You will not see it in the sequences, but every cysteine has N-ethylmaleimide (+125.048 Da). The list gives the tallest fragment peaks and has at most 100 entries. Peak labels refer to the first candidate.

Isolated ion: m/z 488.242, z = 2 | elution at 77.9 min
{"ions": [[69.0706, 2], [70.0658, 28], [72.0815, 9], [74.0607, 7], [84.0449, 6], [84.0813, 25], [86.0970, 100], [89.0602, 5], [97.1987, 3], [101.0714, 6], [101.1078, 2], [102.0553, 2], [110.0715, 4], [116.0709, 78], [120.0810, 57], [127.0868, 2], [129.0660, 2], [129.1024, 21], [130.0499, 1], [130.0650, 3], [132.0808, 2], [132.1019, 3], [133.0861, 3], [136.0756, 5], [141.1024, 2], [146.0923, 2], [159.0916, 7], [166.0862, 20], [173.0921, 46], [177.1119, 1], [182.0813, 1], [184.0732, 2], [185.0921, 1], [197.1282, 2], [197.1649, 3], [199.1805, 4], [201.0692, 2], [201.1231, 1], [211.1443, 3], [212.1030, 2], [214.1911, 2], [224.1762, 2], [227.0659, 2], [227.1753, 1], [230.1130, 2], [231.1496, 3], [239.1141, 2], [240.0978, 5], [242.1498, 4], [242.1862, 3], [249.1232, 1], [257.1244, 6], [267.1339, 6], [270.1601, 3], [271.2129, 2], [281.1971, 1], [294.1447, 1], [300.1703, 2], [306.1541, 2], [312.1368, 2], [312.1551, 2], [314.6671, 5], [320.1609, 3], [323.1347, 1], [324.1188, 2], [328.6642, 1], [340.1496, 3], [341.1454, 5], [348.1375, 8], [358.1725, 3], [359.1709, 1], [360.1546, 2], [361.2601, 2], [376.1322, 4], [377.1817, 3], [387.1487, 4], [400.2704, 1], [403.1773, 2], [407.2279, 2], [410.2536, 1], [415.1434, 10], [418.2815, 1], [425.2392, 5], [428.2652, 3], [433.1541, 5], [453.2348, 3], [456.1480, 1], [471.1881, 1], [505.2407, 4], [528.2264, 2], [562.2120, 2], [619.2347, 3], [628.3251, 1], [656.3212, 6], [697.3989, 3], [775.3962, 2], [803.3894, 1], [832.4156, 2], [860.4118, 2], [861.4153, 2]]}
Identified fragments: 70.0658 P immonium, 84.0813 K-NH3 immonium, 86.0970 L/I immonium, 101.1078 a1, 116.0709 y1, 120.0810 F immonium, 159.0916 W immonium, 173.0921 y2, 214.1911 a2, 224.1762 b2-H2O, 242.1862 b2, 300.1703 internal-IW, 320.1609 y3, 328.6642 b4^2+, 348.1375 internal-CF-CO, 376.1322 internal-CF, 387.1487 internal-WC-CO, 400.2704 a3, 410.2536 b3-H2O, 415.1434 internal-WC, 428.2652 b3, 433.1541 internal-CFG, 528.2264 internal-IWC, 562.2120 internal-WCF, 619.2347 internal-WCFG, 628.3251 a4, 656.3212 b4, 775.3962 a5, 803.3894 b5, 832.4156 a6, 860.4118 b6, 861.4153 b6 M+1
Plausible peptides:
- KIWCFGP, 85%
PTMs: only the fixed ones
Elemental formula: C48H66N10O10S
Calculated mass: 974.4684 Da
Matched intensity: 65%
Bond coverage: 5 of 6
From protein: Elongation factor 2 (eef-2, P29691)
Protein's organism: Caenorhabditis elegans
Precursor neutral mass: 974.469 Da
Cleavage: one end was not made by the enzyme

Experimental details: Proteolysis was carried out with trypsin. MS/MS on Q Exactive HF, fragmentation by HCD.